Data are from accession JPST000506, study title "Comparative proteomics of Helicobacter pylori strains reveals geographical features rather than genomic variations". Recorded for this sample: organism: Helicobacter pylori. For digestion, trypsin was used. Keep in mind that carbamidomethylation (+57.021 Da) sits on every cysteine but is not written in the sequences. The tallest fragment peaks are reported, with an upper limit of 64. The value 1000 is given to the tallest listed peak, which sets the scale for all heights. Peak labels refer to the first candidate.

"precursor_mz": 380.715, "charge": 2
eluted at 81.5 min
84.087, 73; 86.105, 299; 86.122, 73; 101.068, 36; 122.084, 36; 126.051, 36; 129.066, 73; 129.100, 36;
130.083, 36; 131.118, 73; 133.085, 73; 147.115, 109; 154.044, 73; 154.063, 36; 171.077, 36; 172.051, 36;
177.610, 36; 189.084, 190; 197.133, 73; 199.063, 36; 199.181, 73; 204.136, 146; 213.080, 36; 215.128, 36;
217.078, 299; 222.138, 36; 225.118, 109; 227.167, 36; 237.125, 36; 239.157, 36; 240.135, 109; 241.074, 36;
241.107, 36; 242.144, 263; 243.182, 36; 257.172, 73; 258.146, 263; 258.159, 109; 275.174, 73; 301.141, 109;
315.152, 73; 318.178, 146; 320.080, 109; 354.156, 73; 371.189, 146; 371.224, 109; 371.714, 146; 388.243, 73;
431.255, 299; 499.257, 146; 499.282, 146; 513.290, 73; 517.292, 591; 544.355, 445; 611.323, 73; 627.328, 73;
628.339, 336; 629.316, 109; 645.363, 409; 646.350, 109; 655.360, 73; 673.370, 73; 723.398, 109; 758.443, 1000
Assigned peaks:
y1: 147.115
y2: 204.136
y3: 318.178
y4: 431.255
y5: 544.355
y6: 673.370
b2: 217.078
y1-H2O: 129.100
y1-NH3: 130.083
y3-NH3: 301.141
y6-H2O: 655.360
a2: 189.084
prec-H2O++: 371.714
Proposed peptide: SEIINGK (prob. 99%)
Calculated monoisotopic mass: 759.4127 Da | Share of listed intensity explained: 25% | Bonds covered: 6 of 6 | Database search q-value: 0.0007 | Residues the ladder does not order: none